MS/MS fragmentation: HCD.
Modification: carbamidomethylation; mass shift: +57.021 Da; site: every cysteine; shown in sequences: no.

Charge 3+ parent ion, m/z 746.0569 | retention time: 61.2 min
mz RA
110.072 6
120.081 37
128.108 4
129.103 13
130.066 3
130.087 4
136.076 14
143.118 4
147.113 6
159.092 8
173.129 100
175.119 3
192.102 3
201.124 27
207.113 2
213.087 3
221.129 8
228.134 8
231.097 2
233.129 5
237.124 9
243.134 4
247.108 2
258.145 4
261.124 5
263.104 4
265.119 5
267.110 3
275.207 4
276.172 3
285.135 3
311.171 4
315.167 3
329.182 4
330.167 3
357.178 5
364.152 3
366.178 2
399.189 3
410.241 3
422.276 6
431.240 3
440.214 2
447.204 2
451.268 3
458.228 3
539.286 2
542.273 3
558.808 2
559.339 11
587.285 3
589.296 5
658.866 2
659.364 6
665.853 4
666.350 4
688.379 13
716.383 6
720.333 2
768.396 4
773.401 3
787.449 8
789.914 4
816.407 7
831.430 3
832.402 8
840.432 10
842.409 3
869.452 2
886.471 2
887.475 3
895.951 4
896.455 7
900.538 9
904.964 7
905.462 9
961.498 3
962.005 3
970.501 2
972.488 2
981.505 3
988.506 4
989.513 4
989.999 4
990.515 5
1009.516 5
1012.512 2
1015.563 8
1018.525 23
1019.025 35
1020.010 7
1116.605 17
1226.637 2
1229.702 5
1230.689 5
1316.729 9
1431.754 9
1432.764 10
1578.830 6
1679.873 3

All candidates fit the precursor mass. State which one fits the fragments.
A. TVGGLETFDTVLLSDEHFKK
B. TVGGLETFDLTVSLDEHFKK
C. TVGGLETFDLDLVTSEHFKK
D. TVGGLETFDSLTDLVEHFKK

D - TVGGLETFDSLTDLVEHFKK.

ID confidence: very high, 99%
Explained peaks:
- immonium H, 110.07
- immonium F, 120.08
- y1-H2O, 129.10
- y1-NH3, 130.09
- y1, 147.11
- a2, 173.13
- b2, 201.12
- internal ET-H2O, 213.09
- internal GGL, 228.13
- internal ET, 231.10
- internal LE, 243.13
- b3, 258.15
- internal FD, 263.10
- internal EH, 267.11
- y2, 275.21
- internal FK, 276.17
- internal HF, 285.14
- b4, 315.17
- internal LTD, 330.17
- internal GGLE, 357.18
- internal TFD, 364.15
- internal VEH, 366.18
- b5-H2O, 410.24
- y3, 422.28
- b6-H2O, 539.29
- internal EHFK, 542.27
- y9^2+, 558.81
- y4, 559.34
- y11^2+, 658.87
- y5, 688.38
- y12^2+, 716.38
- y6, 787.45
- y13^2+, 789.91
- y14-H2O^2+, 831.43
- y14^2+, 840.43
- y15-H2O^2+, 895.95
- y15-NH3^2+, 896.46
- y7, 900.54
- y15^2+, 904.96
- y15^2+ iso1, 905.46
- y16^2+, 961.50
- y16^2+ iso1, 962.01
- b18-H2O^2+, 972.49
- y17-NH3^2+, 981.51
- y17^2+, 990.00
- y18-H2O^2+, 1009.52
- y8, 1015.56
- y18^2+, 1018.53
- y18^2+ iso1, 1019.03
- y9, 1116.61
- y10, 1229.70
- y11, 1316.73
- y12, 1431.75
- y12 iso1, 1432.76
- y13, 1578.83
- y14, 1679.87